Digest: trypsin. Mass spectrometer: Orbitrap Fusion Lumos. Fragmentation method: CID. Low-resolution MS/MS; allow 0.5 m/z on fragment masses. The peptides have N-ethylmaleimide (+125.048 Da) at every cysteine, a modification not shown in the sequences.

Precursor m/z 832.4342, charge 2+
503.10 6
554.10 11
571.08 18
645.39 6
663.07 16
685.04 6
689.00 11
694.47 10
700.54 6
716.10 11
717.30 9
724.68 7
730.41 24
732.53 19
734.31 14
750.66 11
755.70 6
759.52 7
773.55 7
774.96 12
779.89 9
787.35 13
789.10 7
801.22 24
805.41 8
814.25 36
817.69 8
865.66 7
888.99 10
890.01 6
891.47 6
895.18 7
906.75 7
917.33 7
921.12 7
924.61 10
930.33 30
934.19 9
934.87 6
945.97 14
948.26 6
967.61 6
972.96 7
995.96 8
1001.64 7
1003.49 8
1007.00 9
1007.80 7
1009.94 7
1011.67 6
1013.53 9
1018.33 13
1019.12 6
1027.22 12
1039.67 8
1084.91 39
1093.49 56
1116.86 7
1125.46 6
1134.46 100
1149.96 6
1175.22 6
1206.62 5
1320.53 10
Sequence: TLENLYEAPLMLEK [probable]
Molecular formula: C75H122N16O24S
Theoretical neutral mass: 1662.8539 Da
Neutral mass: 1662.854 Da
What each peak is: 503.10 = y4-NH3, 554.10 = b5-NH3, 571.08 = b5, 716.10 = b6-H2O, 730.41 = y6, 734.31 = b6, 801.22 = y7, 917.33 = b8-NH3, 930.33 = y8, 934.19 = b8, 1093.49 = y9, 1206.62 = y10, 1320.53 = y11